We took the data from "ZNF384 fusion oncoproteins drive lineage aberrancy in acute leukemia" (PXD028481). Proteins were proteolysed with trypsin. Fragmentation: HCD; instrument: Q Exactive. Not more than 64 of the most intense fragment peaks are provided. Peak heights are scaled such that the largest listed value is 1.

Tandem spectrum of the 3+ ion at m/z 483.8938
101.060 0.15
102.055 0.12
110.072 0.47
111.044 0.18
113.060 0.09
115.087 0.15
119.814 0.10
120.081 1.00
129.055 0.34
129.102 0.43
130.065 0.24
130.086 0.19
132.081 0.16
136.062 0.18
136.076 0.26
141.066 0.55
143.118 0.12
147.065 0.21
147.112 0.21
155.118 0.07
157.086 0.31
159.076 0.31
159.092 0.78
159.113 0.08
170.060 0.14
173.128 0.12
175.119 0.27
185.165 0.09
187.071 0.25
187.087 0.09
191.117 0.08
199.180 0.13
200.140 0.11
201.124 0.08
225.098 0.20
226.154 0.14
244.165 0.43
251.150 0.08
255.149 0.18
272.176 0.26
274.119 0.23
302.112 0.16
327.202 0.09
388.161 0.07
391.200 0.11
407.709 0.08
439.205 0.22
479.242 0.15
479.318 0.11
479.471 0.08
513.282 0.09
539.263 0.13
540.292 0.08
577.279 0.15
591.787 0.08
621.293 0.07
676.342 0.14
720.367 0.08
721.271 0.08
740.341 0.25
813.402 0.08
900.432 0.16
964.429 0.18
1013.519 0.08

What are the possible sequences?
ADWLSHYWM(ox)PK
Chance of being right: 0.99

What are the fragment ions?
| m/z | ion |
|---|---|
| 159.092 | imm W |
| 110.072 | imm H |
| 129.102 | y1-H2O |
| 244.165 | y2 |
| 159.076 | a2 |
| 136.076 | imm Y |
| 187.071 | b2 |
| 740.341 | y5 |
| 439.205 | y6++ |
| 147.112 | y1 |
| 130.086 | y1-NH3 |
| 964.429 | y7 |
| 900.432 | y7-CH4SO |
| 577.279 | y4 |
| 676.342 | y5-CH4SO |
| 226.154 | y2-H2O |
| 539.263 | y8++ |
| 391.200 | y3 |
| 327.202 | y3-CH4SO |
| 513.282 | y4-CH4SO |
| 1013.519 | y8-CH4SO |
| 813.402 | y6-CH4SO |
| 388.161 | int SHY |

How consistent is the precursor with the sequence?
Using the theoretical m/z of 483.8922, one obtains an error of +3.4 ppm.

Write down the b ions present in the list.
b2.